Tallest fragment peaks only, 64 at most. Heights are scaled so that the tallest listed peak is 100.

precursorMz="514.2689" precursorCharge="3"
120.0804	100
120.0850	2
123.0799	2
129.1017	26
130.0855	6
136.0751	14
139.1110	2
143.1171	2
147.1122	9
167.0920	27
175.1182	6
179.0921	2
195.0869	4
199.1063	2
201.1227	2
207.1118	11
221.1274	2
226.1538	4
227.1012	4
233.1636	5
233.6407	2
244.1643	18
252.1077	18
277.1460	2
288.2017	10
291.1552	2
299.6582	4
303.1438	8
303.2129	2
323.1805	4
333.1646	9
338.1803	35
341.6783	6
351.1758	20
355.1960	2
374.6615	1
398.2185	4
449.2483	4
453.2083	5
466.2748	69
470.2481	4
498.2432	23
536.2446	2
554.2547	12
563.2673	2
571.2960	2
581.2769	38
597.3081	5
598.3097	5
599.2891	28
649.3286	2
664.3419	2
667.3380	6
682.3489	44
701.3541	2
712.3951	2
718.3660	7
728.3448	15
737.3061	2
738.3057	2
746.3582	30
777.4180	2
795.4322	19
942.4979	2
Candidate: H(cam)GVFTFLTDYRK
Conf.: weak
Also possible: (cam)-HGVFTFLTDYRK, weak
These differ only in where the modification sits.
Peak identities under the best match:
y(1)	147.1122
y(2)	303.2129
y(3)	466.2748
y(3)++	233.6407
y(4)++	291.1552
y(5)	682.3489
y(5)++	341.6783
y(6)	795.4322
y(6)++	398.2185
y(7)	942.4979
b(2)	252.1077
b(3)	351.1758
b(4)	498.2432
b(5)	599.2891
b(6)	746.3582
y(1)-H2O	129.1017
y(1)-NH3	130.0855
y(3)-NH3	449.2483
y(5)-H2O	664.3419
y(6)-H2O	777.4180
b(3)-H2O	333.1646
b(5)-H2O	581.2769
b(6)-H2O	728.3448
a(1)	167.0920
a(3)	323.1805
a(4)	470.2481
a(5)	571.2960
a(6)	718.3660
int. TDYR	536.2446
F immonium	120.0804
Y immonium	136.0751

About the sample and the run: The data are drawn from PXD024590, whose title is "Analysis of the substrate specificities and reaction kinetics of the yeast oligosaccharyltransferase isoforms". Biological source: Saccharomyces cerevisiae. Experimental condition: strain: BY4742 derivative; material: purified oligosaccharyltransferase complex; genotype: OST3 complex only (ost6 deletion, OST3 overexpression, OST4-1D4 tag); extract: tryptic peptides, EndoH deglycosylated. Proteins were digested with trypsin. Precursors were fragmented using HCD; instrument: Q Exactive.